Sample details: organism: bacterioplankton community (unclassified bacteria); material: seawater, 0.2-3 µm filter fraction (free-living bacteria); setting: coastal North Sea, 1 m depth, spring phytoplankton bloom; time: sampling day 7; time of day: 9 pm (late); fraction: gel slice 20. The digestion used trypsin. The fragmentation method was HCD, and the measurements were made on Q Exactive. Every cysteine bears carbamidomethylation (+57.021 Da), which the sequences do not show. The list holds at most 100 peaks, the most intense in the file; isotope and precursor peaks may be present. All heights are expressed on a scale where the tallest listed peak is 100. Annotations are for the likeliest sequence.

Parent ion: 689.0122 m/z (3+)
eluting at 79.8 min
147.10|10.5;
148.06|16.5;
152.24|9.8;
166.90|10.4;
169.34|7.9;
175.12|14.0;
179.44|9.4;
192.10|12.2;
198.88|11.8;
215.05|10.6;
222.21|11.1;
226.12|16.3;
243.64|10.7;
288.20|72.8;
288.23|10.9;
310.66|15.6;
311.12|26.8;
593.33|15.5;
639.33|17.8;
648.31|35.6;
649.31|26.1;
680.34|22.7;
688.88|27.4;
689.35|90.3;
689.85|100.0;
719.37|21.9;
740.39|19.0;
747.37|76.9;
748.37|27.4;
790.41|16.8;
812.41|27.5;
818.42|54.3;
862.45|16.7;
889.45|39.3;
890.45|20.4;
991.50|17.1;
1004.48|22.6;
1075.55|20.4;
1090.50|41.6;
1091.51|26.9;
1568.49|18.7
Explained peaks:
y1 148.06
y2 311.12
y5 639.33
y6 740.39
y8 1004.48
y9 1075.55
b6 648.31
b7 747.37
b8 818.42
b9 889.45
b16-H2O^2 812.41
b6 isotope 649.31
b7 isotope 748.37
b9 isotope 890.45
ID: AARDAYVAATATYTKSLYE (prob. 99%)
Mass error: -0.8 ppm
Cleavages seen: 10 of 18
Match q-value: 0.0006
Precursor neutral mass: 2064.015 Da